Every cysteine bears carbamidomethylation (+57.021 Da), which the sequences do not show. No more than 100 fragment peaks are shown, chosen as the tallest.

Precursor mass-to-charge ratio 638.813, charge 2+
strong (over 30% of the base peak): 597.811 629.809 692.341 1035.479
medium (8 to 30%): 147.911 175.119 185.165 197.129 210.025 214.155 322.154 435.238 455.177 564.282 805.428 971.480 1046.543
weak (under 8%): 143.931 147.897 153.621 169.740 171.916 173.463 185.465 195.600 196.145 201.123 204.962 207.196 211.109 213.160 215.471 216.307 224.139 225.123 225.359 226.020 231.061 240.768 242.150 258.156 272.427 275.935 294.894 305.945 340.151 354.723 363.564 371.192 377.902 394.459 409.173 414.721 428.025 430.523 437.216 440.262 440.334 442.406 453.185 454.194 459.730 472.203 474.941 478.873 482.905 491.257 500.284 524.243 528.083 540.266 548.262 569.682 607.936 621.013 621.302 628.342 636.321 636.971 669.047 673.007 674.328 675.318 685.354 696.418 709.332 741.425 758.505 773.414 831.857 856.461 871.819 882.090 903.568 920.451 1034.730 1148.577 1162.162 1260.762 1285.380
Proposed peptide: QIDDLQEIM(ox)R
How sure: high
Mods: oxidation on M9
Elemental formula: C52H89N15O20S
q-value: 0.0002
Order taken from the database: Q1-I2
Peak annotations:
175.119 y1
214.155 a2
224.139 b2-H2O
225.123 b2-NH3
231.061 internal DD
242.150 b2
258.156 y2-CH4SO
322.154 y2
340.151 b3-NH3
371.192 internal LQE
435.238 y3
454.194 b4-H2O
455.177 b4-NH3
472.203 b4
500.284 y4-CH4SO
564.282 y4
628.342 y5-CH4SO
629.809 precursor-H2O^2
674.328 y5-H2O
675.318 y5-NH3
692.341 y5
741.425 y6-CH4SO
805.428 y6
920.451 y7
971.480 y8-CH4SO
1035.479 y8

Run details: Source organism: Dehalococcoides mccartyi CBDB1. Experimental condition: strain: CBDB1; material: cells; medium: carbonate-buffered synthetic medium with acetate, hydrogen and 1,2,3-trichlorobenzene. The enzyme used for digestion was trypsin.